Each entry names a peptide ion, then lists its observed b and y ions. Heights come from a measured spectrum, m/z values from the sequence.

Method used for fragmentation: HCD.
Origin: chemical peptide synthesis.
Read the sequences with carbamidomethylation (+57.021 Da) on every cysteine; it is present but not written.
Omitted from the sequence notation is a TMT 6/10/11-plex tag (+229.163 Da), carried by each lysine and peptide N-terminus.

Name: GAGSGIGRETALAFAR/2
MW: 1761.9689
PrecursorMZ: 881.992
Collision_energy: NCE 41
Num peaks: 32
175.119 100 y(1)
246.156 15 y(2)
287.192 24 b(1)
358.229 19 b(2)
393.224 9 y(3)
415.250 15 b(3)
443.259 5 b(8) 2+
464.262 11 y(4)
502.282 13 b(4)
507.780 3 b(9) 2+
546.301 3 y(10) 2+
558.304 6 b(10) 2+
559.304 34 b(5)
577.346 7 y(5)
593.823 14 b(11) 2+
602.844 2 y(11) 2+
631.354 4 y(12) 2+
648.383 9 y(6)
650.365 22 b(12) 2+
672.388 36 b(6)
674.870 2 y(13) 2+
685.883 28 b(13) 2+
703.381 2 y(14) 2+
729.409 11 b(7)
749.430 18 y(7)
759.417 14 b(14) 2+
794.936 12 b(15) 2+
878.473 12 y(8)
885.510 4 b(8)
1014.553 3 b(9)
1370.759 4 b(13)
1517.827 2 b(14)

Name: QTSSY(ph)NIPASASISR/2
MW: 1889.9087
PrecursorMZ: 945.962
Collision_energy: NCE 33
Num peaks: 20
175.119 59 y(1)
262.151 16 y(2)
358.229 68 b(1)
375.235 9 y(3)
459.276 36 b(2)
462.267 15 y(4)
533.304 8 y(5)
546.308 20 b(3)
620.336 20 y(6)
633.341 10 b(4)
691.373 7 y(7)
788.426 100 y(8)
901.510 15 y(9)
990.413 36 b(6)
1103.497 77 b(7)
1258.583 7 y(11)
1271.587 9 b(9)
1345.615 15 y(12)
1432.647 24 y(13)
1533.694 25 y(14)

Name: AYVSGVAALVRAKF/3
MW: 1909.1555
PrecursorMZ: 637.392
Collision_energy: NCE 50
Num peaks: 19
166.086 3 y(1)
301.207 100 b(1)
464.271 87 b(2)
523.344 22 y(2)
563.339 37 b(3)
594.381 27 y(3)
650.371 25 b(4)
674.419 4 y(11) 2+
707.393 89 b(5)
750.482 3 y(4)
805.485 3 y(13) 2+
806.461 33 b(6)
877.498 21 b(7)
948.535 13 b(8)
1033.672 3 y(7)
1104.709 8 y(8)
1203.777 2 y(9)
1260.799 4 y(10)
1347.831 9 y(11)

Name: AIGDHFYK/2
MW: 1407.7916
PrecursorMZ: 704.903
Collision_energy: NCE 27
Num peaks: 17
301.207 24 b(1)
376.276 22 y(1)
412.237 2 y(4) 2+
414.291 24 b(2)
471.313 5 b(3)
498.261 1 y(6) 2+
539.339 19 y(2)
554.803 10 y(7) 2+
586.340 100 b(4)
686.407 17 y(3)
723.399 13 b(5)
823.466 67 y(4)
870.467 10 b(6)
938.493 3 y(5)
995.515 12 y(6)
1033.530 4 b(7)
1108.599 7 y(7)